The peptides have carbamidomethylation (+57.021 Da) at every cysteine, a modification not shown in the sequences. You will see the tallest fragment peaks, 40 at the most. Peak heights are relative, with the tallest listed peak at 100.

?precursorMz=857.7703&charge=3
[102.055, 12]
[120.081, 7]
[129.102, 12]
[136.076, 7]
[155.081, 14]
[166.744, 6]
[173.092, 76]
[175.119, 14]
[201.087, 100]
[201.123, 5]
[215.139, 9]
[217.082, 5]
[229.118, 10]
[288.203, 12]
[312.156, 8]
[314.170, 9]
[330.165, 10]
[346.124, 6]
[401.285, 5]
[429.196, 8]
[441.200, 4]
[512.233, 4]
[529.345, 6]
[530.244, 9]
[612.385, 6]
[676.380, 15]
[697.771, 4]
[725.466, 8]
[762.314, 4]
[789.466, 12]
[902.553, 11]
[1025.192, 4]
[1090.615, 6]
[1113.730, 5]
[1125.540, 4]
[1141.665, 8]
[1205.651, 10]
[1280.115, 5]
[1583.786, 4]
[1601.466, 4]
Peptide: AELDTLSEESYKDSTLIM(+15.99)QLLR
ID confidence: 0.99
Cleavages seen: 12 of 21; Residues whose order the peaks leave open: A1-E2, L6-K12, D13-T15
Fragment assignments:
201.087  b2
173.092  a2
676.380  y5
175.119  y1
288.203  y2
102.055  Imm-E
789.466  y6
902.553  y7
1205.651  y10
330.165  int. LDT
229.118  int. LD
215.139  int. TL
314.170  b3
530.244  b5
312.156  int. LDT-H2O
725.466  y6-CH4SO
429.196  b4
136.076  Imm-Y
346.124  int. SEE
529.345  y4
612.385  y5-CH4SO
217.082  int. DT
201.123  int. LS
401.285  y3
512.233  b5-H2O

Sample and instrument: Organism of origin: Homo sapiens. Experimental condition: clinical group: histologically normal; time: adult; material: natural killer cells; extract: basic reversed-phase peptide fractionation; method: basic reversed-phase fractionation, LTQ Orbitrap Velos; fraction: 04. Fragmentation method: HCD.